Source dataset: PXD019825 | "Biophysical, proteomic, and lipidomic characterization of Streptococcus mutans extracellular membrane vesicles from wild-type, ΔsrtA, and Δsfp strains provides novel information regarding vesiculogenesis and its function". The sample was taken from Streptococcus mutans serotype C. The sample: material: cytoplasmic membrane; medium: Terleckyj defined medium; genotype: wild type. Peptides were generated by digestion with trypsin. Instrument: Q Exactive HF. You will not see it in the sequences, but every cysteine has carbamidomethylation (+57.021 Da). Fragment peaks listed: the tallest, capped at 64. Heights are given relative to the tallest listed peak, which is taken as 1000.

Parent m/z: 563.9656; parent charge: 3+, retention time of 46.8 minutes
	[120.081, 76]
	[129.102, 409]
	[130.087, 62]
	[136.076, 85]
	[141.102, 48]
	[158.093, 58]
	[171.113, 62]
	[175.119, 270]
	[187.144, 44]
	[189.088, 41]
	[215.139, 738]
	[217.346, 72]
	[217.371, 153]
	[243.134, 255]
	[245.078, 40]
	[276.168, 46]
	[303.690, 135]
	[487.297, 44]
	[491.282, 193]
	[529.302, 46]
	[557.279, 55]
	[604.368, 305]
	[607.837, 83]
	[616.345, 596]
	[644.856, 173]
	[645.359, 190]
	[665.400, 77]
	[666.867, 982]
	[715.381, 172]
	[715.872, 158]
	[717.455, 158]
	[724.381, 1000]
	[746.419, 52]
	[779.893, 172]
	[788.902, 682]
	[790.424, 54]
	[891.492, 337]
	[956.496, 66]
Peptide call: IEDTPSRPEYILTR - 0.99
Mods: none | Molecular formula: C74H120N20O25 | Calculated monoisotopic mass: 1688.8733 Da | Error: +1.0 ppm | Explained intensity: 70% | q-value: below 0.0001 | Neutral mass: 1688.875 Da
Explained peaks: 724.381 is y12 2+, 666.867 is y11 2+, 215.139 is a2, 788.902 is y13 2+, 616.345 is y10 2+, 891.492 is y7, 175.119 is y1, 243.134 is b2, 779.893 is y13-H2O 2+, 715.381 is y12-H2O 2+, 715.872 is y12-NH3 2+, 136.076 is Y immonium, 607.837 is y10-NH3 2+, 665.400 is y5, 158.093 is y1-NH3, 276.168 is y2, 245.078 is int ED